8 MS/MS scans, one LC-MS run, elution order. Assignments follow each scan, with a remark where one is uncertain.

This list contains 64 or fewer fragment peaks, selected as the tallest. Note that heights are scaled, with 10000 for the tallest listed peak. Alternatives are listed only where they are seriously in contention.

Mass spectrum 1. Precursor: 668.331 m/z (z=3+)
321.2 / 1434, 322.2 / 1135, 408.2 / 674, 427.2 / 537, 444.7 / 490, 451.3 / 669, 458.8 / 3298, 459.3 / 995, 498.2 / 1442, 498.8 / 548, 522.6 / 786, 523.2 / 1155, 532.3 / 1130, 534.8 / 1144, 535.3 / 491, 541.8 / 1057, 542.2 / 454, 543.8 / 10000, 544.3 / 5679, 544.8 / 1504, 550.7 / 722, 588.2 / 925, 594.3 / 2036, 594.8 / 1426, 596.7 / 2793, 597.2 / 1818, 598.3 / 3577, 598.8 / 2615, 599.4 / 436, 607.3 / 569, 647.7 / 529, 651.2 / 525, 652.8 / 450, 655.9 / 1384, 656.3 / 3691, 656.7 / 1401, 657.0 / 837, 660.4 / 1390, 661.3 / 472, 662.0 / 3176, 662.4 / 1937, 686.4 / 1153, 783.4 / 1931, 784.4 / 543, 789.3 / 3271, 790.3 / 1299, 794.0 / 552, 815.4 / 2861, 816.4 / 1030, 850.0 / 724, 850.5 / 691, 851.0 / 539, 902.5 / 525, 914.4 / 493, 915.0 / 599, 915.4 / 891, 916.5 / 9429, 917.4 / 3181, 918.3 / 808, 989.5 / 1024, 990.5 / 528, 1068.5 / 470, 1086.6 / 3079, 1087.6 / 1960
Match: [+304.2071]-SMYETPSLEQDLER selected as M+1, probability 99%
Modified residues: a TMTpro tag on the N-terminus
Matched intensity: 58%
Cleavages seen: 11 of 13
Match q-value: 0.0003
Precursor neutral mass: 2001.971 Da (M+1 peak)
Assignments: 543.8 y9^2, 916.5 b5, 598.3 b8-H2O^2, 458.8 b5^2, 789.3 y6, 917.4 b5 isotope, 662.0 precursor-H2O^3, 1086.6 y9, 815.4 b4, 594.3 y10^2, 1087.6 y9 isotope, 660.4 y5, 790.3 y6 isotope, 523.2 b2, 686.4 b3, 534.8 y9-H2O^2, 532.3 y4, 541.8 b7-H2O^2, 816.4 b4 isotope, 989.5 y8, 850.0 b12^2, 550.7 b7^2, 607.3 b8^2, 990.5 y8 isotope, 902.5 y7, 914.4 b13^2, 661.3 y5 isotope, 1068.5 y9-H2O

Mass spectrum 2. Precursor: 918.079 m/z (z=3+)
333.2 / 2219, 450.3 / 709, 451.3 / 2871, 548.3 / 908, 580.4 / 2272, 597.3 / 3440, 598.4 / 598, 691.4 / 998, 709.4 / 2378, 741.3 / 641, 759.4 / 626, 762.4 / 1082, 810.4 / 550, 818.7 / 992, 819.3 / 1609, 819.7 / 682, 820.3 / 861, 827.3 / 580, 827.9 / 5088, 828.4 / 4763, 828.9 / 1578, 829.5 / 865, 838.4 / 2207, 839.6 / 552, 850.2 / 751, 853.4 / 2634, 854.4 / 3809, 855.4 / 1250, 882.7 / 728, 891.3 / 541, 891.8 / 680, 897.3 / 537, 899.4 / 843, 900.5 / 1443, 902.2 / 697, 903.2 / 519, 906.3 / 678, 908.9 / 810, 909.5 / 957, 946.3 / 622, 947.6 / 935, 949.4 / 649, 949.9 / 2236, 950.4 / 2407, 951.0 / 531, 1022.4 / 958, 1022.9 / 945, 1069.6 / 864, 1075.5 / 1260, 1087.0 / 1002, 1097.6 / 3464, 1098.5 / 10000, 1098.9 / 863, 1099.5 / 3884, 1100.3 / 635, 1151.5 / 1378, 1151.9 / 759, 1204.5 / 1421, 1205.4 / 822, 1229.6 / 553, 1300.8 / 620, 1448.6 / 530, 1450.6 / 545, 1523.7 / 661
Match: [+304.2071]-C[+57.0215]C[+57.0215]DLPFPEQ[+0.9840]AC[+57.0215]C[+57.0215]AEEEK[+304.2071], probability 60% / something unlisted, probability 40%
Precursor neutral mass: 2751.215 Da
Assignments: 827.9 y11^2, 1097.6 b6, 597.3 a2, 451.3 y1, 853.4 b4, 950.4 b5 or y13^2, 709.4 y3, 580.4 y2, 838.4 y4, 1151.5 b16^2, 762.4 b10^2, 1087.0 b15^2, 691.4 y3-H2O, 1022.4 b14^2, 909.5 y5, 1069.6 y6, 902.2 y12^2, 1523.7 b10, 1229.6 y7, 839.6 y4 isotope

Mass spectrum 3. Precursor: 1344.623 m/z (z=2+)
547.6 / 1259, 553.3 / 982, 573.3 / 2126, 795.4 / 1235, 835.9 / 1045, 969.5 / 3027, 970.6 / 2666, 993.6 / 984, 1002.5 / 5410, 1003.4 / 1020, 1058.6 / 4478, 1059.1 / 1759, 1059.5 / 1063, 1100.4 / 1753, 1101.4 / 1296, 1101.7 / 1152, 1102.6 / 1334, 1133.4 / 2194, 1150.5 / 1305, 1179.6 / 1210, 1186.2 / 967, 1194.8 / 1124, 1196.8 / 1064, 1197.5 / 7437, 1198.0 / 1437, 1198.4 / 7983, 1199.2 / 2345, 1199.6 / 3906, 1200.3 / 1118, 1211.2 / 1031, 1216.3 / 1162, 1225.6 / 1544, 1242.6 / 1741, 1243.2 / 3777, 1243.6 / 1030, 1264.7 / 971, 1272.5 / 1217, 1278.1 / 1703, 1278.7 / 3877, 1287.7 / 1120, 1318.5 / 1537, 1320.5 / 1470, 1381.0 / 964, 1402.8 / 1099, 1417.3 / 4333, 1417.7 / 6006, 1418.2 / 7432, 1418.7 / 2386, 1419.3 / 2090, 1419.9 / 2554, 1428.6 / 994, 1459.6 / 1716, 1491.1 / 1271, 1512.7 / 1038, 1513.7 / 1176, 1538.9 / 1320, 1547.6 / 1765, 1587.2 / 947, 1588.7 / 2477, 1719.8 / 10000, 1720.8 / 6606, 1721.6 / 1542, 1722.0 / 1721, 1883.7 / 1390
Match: [+304.2071]-SHC[+57.0215]LAEVENDEMPADLPSLAAD, probability 45% / [+304.2071]-SHC[+57.0215]IAEVENDEMPADLPSLAAD, probability 45%
Precursor neutral mass: 2687.231 Da
Assignments for the first candidate: 1719.8 b12, 1720.8 b12 isotope, 1002.5 b6, 1058.6 b16^2, 969.5 y10, 1588.7 b11, 573.3 y6, 1100.4 y11, 1242.6 b20^2, 1459.6 b10, 1278.1 b21^2, 1150.5 b18^2, 1101.4 y11 isotope, 1003.4 b6 isotope

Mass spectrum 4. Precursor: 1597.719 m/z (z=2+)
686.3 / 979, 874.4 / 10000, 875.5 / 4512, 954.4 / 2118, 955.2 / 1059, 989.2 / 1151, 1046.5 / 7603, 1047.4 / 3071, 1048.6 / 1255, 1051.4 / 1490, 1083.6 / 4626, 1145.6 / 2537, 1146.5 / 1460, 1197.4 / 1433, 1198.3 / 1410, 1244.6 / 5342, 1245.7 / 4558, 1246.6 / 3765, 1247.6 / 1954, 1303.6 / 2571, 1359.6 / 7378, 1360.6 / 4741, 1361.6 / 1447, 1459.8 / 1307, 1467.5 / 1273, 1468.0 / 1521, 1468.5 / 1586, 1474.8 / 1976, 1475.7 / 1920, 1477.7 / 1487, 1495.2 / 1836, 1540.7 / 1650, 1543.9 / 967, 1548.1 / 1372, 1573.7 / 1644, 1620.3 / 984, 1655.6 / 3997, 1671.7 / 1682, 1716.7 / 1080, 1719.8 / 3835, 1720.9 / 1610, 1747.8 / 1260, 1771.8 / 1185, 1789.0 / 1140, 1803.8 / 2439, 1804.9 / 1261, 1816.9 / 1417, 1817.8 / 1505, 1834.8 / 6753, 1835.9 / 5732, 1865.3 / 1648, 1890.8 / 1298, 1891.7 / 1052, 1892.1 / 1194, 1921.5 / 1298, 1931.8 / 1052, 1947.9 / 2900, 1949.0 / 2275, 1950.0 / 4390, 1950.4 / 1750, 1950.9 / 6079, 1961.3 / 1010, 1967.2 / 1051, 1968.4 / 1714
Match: [+304.2071]-EVYEEEYGSSLEDDVVGDTSGYYQR selected as M+1, probability 99%
Modified residues: a TMTpro tag on the N-terminus
Matched intensity: 66%
Cleavages seen: 13 of 24
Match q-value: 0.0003
Precursor neutral mass: 3193.423 Da (M+1 peak)
Assignments: 874.4 y7, 1046.5 y9, 1359.6 y12, 1834.8 b13, 1835.9 b13 isotope, 1244.6 y11, 1360.6 y12 isotope, 1083.6 b6, 1245.7 y11 isotope, 875.5 y7 isotope, 1950.0 b14, 1719.8 b12, 1047.4 y9 isotope, 1947.9 y18, 1303.6 b8, 1145.6 y10, 1803.8 y16, 1949.0 y18 isotope, 954.4 b5, 1474.8 y13, 1475.7 y13 isotope, 1720.9 b12 isotope, 1477.7 b10, 1146.5 y10 isotope, 1459.8 b10-H2O, 1890.8 y17, 1804.9 y16 isotope, 1716.7 y15, 955.2 b5 isotope, 1891.7 y17 isotope, 1931.8 b14-H2O, 686.3 y5

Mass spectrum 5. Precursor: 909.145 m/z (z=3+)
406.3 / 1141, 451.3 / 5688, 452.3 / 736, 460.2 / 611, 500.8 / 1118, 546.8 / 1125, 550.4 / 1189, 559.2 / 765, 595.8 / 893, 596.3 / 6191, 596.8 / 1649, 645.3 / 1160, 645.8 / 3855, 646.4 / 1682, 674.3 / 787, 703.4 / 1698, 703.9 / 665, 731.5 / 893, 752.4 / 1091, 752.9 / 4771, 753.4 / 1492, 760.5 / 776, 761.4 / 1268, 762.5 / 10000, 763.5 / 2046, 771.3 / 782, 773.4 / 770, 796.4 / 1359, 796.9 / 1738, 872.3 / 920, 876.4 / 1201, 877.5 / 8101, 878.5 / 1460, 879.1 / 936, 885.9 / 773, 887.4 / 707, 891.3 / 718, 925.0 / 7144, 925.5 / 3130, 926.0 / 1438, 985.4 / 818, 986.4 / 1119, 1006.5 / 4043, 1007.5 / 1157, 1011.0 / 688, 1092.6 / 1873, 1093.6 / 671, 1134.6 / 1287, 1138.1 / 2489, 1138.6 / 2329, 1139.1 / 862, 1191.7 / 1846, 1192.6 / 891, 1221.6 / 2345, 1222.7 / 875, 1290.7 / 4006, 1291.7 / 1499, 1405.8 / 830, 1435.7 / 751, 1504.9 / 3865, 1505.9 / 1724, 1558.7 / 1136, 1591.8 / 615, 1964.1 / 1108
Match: unassigned
Precursor neutral mass: 2724.413 Da

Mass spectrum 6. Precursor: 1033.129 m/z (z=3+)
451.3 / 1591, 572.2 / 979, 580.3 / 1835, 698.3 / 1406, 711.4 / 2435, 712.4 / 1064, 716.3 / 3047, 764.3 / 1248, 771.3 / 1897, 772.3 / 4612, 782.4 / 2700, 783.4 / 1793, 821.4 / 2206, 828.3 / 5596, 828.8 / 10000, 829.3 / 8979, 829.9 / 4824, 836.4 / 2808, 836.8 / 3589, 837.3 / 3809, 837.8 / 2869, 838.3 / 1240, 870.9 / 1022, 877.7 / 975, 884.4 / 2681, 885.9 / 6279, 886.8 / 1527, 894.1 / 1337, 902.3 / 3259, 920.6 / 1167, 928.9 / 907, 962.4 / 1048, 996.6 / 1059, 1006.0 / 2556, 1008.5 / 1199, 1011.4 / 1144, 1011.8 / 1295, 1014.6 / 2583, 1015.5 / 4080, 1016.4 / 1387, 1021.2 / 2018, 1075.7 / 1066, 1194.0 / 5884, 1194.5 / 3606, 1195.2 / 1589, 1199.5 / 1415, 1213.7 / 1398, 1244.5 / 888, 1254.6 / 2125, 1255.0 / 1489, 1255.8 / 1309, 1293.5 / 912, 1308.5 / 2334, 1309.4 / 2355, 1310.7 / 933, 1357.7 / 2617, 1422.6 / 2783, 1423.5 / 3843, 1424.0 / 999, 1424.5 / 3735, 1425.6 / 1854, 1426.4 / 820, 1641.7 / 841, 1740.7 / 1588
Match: [+304.2071]-N[+0.9840]ADMSEDMQQDAVDC[+57.0215]ATQAMEK[+304.2071], probability 90%
Modified residues: a TMTpro tag on the N-terminus, deamidation on N1, carbamidomethylation on C15 and a TMTpro tag on K22
Matched intensity: 25%
Cleavages seen: 11 of 21
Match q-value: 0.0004
Protein: Dynein light chain (DYNLL2, H9ELW3)
Precursor neutral mass: 3096.365 Da
Assignments: 885.9 y13^2, 1194.0 b19^2, 1015.5 y15^2, 782.4 y4, 1357.7 y9, 711.4 y3, 821.4 b12^2, 580.3 y2, 451.3 y1, 1740.7 b13, 1199.5 b8, 764.3 y11^2 or y4-H2O, 1008.5 b15^2, 1011.4 y6, 712.4 y3 isotope, 870.9 b13^2, 1641.7 b12

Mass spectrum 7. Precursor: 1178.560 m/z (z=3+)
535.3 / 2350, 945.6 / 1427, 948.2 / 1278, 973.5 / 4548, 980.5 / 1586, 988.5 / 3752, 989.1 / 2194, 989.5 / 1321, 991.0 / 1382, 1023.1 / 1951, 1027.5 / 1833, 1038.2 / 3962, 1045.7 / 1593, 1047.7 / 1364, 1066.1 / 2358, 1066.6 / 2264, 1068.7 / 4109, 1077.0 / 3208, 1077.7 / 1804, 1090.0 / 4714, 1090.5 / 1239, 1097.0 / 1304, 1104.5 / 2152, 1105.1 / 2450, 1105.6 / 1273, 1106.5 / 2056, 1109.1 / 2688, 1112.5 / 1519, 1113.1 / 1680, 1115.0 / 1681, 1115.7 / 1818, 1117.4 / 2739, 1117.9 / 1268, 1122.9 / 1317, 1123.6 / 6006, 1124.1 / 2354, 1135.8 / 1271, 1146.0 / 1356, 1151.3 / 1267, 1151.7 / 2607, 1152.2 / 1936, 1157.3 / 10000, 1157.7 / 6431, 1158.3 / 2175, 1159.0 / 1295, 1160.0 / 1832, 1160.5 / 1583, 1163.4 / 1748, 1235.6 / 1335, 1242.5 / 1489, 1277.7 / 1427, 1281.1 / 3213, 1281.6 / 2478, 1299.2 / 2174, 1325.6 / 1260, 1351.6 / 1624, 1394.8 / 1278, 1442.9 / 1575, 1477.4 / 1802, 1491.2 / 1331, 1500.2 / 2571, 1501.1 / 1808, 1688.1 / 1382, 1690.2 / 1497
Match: [+304.2071]-DDNPNLPPLVRPEVDVM[+15.9949]C[+57.0215]TAFHDNEATF, probability 90%
Modified residues: a TMTpro tag on the N-terminus, oxidation on M17 and carbamidomethylation on C18
Matched intensity: 30%
Cleavages seen: 12 of 27
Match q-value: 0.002
Precursor neutral mass: 3532.658 Da
Peptide ends: one end was not made by the enzyme
Assignments: 1123.6 b27^3, 1090.0 b26^3, 973.5 b6, 1038.2 b16^2, 988.5 b15^2, 1281.1 y22^2, 1500.2 y26^2, 535.3 b2, 1066.6 b25^3, 1477.4 b23^2, 1351.6 b21^2, 980.5 y8, 1242.5 b19^2, 1277.7 b20^2, 1394.8 y24^2

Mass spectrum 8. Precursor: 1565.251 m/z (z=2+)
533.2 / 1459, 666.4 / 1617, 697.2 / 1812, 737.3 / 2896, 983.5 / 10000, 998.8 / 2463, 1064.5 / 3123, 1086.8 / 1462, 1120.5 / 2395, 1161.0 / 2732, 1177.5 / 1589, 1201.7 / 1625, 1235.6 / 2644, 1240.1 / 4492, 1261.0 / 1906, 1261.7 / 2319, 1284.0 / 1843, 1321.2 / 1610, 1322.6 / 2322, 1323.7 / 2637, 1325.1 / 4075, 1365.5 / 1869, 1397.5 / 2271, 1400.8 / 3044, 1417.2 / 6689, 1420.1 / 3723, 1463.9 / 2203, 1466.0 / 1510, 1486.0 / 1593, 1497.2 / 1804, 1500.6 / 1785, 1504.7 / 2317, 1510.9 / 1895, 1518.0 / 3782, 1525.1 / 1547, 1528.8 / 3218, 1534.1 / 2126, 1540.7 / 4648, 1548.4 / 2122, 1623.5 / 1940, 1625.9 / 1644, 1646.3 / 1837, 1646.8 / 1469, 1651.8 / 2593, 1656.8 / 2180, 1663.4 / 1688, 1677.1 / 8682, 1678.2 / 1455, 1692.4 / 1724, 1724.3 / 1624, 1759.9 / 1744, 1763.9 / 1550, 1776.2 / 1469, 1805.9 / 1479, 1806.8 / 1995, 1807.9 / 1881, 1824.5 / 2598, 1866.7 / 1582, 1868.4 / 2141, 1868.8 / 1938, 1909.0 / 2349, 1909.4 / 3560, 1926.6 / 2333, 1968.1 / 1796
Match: [+304.2071]-EVVTSEDGSDC[+57.0215]PEAIDLGIGTLDEFR selected as M+1, probability 85% / something unlisted, probability 15%
Modified residues: a TMTpro tag on the N-terminus and carbamidomethylation on C11
Matched intensity: 13%
Cleavages seen: 5 of 25
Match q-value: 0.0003
Precursor neutral mass: 3128.487 Da (M+1 peak)
Assignments: 1240.1 y23-H2O^2, 1064.5 b7, 1235.6 y11, 1323.7 b10, 1120.5 y10, 1806.8 y16 isotope, 1805.9 y16, 533.2 b2

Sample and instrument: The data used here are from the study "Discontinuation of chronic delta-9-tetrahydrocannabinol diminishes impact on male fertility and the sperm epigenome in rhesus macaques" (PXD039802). Organism: Macaca mulatta. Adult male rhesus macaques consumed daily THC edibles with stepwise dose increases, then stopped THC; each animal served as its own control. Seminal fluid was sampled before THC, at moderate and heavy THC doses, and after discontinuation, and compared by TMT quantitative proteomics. Recorded for this sample: run type: fraction series; material: seminal fluid; mixed conditions: pre-THC, moderate THC, heavy THC and post-discontinuation samples plus pooled reference. Digestion: trypsin. Instrument: Orbitrap Fusion. Fragment masses are of low resolution, good to about 0.5 m/z.